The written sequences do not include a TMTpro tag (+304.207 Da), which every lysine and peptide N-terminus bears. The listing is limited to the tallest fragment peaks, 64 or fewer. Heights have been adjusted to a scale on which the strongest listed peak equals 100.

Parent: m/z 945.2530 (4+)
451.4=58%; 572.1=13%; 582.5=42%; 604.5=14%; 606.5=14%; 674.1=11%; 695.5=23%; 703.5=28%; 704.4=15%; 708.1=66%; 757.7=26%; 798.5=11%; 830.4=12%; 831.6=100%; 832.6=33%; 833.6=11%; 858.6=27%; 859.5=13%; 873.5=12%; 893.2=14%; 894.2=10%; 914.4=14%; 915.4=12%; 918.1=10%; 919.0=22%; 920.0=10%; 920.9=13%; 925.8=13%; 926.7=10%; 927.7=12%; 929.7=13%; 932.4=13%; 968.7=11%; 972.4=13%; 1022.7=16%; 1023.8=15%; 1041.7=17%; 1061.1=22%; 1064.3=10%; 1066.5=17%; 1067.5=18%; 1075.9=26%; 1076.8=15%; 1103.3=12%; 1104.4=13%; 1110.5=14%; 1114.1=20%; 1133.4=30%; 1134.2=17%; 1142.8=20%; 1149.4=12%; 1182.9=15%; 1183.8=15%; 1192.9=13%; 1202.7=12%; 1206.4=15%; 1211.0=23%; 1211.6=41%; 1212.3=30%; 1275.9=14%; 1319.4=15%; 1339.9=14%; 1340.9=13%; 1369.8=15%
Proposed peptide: DALVQPLTSQGVDGVQDVVALMDTYYLMK - 0.90
Formula: C156[13C]14H275N35[15N]4O52S2 | Calculated mass: 3776.9866 Da | Mass error: -1.0 ppm | Share of listed intensity explained: 51% | Cleavages seen: 16 of 28 | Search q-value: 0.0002 | Source protein: Replication factor C subunit 1 (RFC1, P35251) | Position in protein: 1004-1032 | Organism: Homo sapiens
Interpreted peaks: 451.4 y1+ | 582.5 y2+ | 604.5 b3+ | 695.5 y3+ | 703.5 b4+ | 704.4 b4+ iso1 | 708.1 b11++ | 831.6 b5+ | 832.6 b5+ iso1 | 858.6 y4+ | 859.5 y4+ iso1 | 893.2 b15++ | 1041.7 b7+ | 1064.3 b18++ | 1075.9 y16++ | 1133.4 y17++ | 1142.8 b8+ | 1149.4 b20++ | 1182.9 y18++ | 1211.6 y19++ | 1339.9 b10-H2O+ | 1340.9 b10-H2O+ iso1

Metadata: Source organism: Homo sapiens. Conditions of this sample: strain: HEK293T; material: cultured cells; extract: AHA-labelled newly synthesized proteins, streptavidin enrichment. Protease for the digest: trypsin. Recorded with CID fragmentation (instrument: Orbitrap Fusion Lumos). Fragment tolerance: 0.5 m/z.